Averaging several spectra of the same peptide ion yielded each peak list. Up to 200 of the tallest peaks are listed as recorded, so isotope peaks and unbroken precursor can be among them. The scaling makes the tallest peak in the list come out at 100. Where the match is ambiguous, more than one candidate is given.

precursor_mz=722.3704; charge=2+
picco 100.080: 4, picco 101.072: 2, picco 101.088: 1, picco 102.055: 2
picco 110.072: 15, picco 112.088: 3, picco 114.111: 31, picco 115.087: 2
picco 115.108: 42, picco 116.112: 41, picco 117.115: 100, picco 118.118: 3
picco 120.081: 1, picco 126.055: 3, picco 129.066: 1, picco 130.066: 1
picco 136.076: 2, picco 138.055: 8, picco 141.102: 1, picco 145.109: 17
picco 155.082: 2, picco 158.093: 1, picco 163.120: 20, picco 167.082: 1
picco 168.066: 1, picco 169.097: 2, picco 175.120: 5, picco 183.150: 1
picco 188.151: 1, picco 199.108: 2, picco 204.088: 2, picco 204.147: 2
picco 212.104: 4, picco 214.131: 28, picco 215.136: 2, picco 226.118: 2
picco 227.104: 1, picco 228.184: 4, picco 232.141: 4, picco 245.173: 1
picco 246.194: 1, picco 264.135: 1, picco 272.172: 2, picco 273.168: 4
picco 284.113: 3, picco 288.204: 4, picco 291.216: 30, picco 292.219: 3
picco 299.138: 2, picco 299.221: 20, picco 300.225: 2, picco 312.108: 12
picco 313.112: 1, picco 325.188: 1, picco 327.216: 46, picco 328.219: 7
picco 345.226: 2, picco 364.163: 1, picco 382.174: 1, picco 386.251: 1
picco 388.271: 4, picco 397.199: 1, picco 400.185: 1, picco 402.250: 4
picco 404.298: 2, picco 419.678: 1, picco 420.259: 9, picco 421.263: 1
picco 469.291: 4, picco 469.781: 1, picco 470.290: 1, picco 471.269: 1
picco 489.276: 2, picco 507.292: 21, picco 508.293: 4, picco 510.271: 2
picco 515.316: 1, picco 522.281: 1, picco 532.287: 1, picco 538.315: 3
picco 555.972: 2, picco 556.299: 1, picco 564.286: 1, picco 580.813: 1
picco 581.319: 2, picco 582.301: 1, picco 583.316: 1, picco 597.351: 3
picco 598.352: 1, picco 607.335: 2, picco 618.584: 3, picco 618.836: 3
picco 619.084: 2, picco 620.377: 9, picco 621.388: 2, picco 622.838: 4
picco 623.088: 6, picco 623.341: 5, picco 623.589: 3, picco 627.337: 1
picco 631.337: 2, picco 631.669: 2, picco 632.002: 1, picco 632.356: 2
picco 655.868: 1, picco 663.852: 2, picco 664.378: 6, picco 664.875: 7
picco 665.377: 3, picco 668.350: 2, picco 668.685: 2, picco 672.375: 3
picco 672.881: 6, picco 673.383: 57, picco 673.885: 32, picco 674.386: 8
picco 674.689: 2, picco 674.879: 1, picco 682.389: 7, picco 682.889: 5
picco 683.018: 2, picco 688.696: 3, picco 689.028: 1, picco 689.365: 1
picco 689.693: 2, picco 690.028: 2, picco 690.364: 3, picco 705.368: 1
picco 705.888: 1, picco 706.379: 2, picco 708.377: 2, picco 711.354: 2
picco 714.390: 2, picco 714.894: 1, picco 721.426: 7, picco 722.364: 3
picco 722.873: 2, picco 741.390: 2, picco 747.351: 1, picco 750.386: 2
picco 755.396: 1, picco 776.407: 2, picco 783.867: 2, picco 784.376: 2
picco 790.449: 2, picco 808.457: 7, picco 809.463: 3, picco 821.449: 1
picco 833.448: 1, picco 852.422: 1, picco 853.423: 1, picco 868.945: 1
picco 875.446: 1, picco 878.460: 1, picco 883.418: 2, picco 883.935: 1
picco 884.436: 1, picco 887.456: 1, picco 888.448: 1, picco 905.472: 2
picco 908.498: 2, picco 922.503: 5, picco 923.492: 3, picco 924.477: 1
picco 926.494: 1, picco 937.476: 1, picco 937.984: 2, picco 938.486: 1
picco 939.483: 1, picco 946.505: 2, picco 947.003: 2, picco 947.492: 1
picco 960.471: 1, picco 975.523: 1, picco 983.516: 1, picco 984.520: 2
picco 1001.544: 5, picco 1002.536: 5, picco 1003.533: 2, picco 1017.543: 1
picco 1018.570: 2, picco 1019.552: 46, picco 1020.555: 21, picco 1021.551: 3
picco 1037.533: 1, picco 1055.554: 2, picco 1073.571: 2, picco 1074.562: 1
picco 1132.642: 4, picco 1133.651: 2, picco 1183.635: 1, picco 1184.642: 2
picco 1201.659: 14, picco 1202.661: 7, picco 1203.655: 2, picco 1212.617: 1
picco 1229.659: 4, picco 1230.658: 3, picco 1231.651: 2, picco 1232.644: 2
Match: (+144.10)-S(+79.97)LPNSTLSEK(+144.10), confident, 99%
Modified residues: an iTRAQ 4-plex tag on the N-terminus, phosphorylation on S1 and an iTRAQ 4-plex tag on K10 | Calculated monoisotopic mass: 1442.7262 Da | Cleavages seen: 8 of 9 | Protein match: Pleckstrin homology domain-containing family O member 2 (Plekho2, Q8K124) | Residues: 261-270 | Taxon: Mus musculus | Residues whose order the peaks leave open: S5-T6
Ions assigned: 102.055 imm(E), 114.111 reporter ion, 115.108 reporter ion, 116.112 reporter ion, 117.115 reporter ion, 118.118 reporter ion isotope, 145.109 whole tag, 212.104 PN internal, 215.136 TL internal, 284.113 a1+, 291.216 y1+, 292.219 y1+ isotope, 299.138 PNS internal, 312.108 b1+, 313.112 b1+ isotope, 325.188 LPN internal, 327.216 b2-H3PO4+, 328.219 b2-H3PO4+ isotope, 397.199 a2+, 400.185 PNST internal, 402.250 y2-H2O+, 420.259 y2+, 421.263 y2+ isotope, 489.276 y3-H2O+, 507.292 y3+, 508.293 y3+ isotope, 538.315 b4-H3PO4+, 620.377 y4+, 621.388 y4+ isotope, 673.383 precursor-H3PO4++, 673.885 precursor-H3PO4++ isotope, 674.386 precursor-H3PO4++ 2nd isotope, 674.879 precursor-H3PO4++ 3rd isotope, 722.364 precursor++, 722.873 precursor++ isotope, 790.449 y6-H2O+, 808.457 y6+, 809.463 y6+ isotope, 905.472 y7-NH3+, 922.503 y7+, 923.492 y7+ isotope, 1001.544 y8-H2O+, 1002.536 y8-NH3+, 1003.533 y8-NH3+ isotope, 1019.552 y8+, 1020.555 y8+ isotope, 1021.551 y8+ 2nd isotope, 1055.554 b9-H3PO4+, 1132.642 y9+, 1133.651 y9+ isotope

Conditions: Sample: Mus musculus. Precursor fragmentation: HCD.